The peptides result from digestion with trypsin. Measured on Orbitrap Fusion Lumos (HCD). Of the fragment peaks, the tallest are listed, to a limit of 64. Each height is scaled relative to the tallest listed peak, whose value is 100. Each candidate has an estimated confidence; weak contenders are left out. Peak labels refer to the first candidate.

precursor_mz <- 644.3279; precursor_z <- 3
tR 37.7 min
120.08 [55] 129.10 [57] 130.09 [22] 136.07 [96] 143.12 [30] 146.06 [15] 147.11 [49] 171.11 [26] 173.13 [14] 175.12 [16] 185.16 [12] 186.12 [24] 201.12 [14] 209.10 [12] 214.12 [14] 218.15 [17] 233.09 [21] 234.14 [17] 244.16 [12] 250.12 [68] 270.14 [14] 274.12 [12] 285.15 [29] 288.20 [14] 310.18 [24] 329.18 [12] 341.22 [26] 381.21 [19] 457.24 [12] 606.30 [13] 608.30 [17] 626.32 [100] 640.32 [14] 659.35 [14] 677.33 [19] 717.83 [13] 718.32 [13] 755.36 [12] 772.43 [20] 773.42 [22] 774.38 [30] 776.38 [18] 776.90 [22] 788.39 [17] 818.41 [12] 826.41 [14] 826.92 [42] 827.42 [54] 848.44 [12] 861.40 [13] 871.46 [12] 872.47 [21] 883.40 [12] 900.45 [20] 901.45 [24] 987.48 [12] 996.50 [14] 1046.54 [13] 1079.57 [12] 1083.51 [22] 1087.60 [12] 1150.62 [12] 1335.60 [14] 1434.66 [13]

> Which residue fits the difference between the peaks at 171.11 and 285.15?
Between the peaks lies a gap of 114.04, matching asparagine (N), for which the residue mass is 114.04.

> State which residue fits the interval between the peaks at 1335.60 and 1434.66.
Delta = 99.06; match: valine (V) (residue mass 99.07).

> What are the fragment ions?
[(147.11, "y1 +K"), (234.14, "y2 +S"), (381.21, "y3 +F"), (640.32, "y5 +C[+57.0215]V"), (883.40, "y7 +QD"), (1083.51, "y9 +SL"), (1335.60, "y11 +DH"), (1434.66, "y12 +V"), (717.83, "y12²⁺"), (774.38, "y13²⁺ +I"), (171.11, "b2 +VA"), (285.15, "b3 +N"), (129.10, "y1-H2O"), (130.09, "y1-NH3"), (143.12, "a2"), (329.18, "int(SLQ)"), (120.08, "imm(F)")]

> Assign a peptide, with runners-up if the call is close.
VANVIVDHSLQDC[+57.0215]VFSK (99%)